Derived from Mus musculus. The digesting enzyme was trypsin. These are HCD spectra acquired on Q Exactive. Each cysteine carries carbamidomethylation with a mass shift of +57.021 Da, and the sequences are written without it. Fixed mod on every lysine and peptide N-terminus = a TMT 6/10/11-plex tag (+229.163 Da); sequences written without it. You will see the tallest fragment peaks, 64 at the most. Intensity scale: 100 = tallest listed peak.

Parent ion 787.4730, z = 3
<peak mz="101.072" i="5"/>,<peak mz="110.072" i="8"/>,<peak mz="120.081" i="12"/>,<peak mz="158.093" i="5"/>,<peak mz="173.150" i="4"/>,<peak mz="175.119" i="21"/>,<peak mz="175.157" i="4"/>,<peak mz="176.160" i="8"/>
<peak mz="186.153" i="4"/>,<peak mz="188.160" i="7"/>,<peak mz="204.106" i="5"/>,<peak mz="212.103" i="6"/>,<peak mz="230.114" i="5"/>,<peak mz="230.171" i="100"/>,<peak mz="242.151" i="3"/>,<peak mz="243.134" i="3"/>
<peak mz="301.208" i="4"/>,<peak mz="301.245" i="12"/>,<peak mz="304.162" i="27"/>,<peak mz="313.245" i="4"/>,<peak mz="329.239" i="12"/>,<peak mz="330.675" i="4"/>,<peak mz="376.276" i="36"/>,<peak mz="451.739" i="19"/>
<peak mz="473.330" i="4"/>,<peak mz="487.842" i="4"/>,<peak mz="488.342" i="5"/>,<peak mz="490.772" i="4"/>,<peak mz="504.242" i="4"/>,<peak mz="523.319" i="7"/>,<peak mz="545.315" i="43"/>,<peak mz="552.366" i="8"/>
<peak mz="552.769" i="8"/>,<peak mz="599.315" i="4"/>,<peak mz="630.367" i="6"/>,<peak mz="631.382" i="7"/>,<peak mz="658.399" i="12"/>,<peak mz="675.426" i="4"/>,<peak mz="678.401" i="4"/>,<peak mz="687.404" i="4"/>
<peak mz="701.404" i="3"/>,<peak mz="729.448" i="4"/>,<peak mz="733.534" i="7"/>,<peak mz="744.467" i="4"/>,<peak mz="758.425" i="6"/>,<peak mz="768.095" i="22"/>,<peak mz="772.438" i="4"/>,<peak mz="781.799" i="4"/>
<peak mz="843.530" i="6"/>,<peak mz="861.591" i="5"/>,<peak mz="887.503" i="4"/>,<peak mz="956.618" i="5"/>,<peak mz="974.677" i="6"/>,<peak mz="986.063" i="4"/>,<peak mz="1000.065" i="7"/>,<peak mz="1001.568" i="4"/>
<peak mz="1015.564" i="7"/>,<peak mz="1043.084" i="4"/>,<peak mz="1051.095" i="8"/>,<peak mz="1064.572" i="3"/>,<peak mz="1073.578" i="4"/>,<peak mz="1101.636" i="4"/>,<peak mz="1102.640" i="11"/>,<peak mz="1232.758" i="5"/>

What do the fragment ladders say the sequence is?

The precursor appears at m/z 787.4730 with charge 3+; its neutral mass is 2359.397 Da.

y ladder, starting at 19.018 for water plus a proton, read from the C-terminus:
y1 376.276: +357.258 = K(+229.16)
y2 733.534: +357.258 = K(+229.16)
y3 861.591: +128.057 = Q
y4 974.677: +113.086 = L/I
y6 1232.758: +258.081 = possibly E + E
MH+ minus the last y ion: 1127.65 = unidentified residues

Beginning at a proton (1.007), read the b ions from the N-terminus:
b1 329.239: +328.232 = V with the terminal +229.16
b3 545.315: +216.076 = a gap that could be D + T, or E + S
b4 658.399: +113.084 = L/I
b6 887.503: +229.104 = a gap that could be Q + T
b7 1015.564: +128.061 = Q

Joining the ladders at b 1015.564 and y 1232.758: 113.09 = L/I

These steps get as far as V[216.076 Da]L[229.104 Da]QL[258.081 Da]LQKK, leaving the gaps open. Mass does not tell L from I, so L stands for either.

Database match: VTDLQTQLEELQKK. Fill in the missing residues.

TD accounts for the 216.076 gap (calc. 216.075).
QT accounts for the 229.104 gap (calc. 229.106).
EE accounts for the 258.081 gap (calc. 258.085).
The whole peptide comes to 2359.393 Da, against 2359.397 measured.

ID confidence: 0.99
Peak labels: 230.171 = intact tag, 545.315 = b3, 376.276 = y1, 301.245 = a1, 329.239 = b1, 658.399 = b4, 552.366 = y5++, 1015.564 = b7, 733.534 = y2, 974.677 = y4, 861.591 = y3, 101.072 = imm. Q, 1232.758 = y6, 781.799 = p-NH3+++, 887.503 = b6, 487.842 = y4++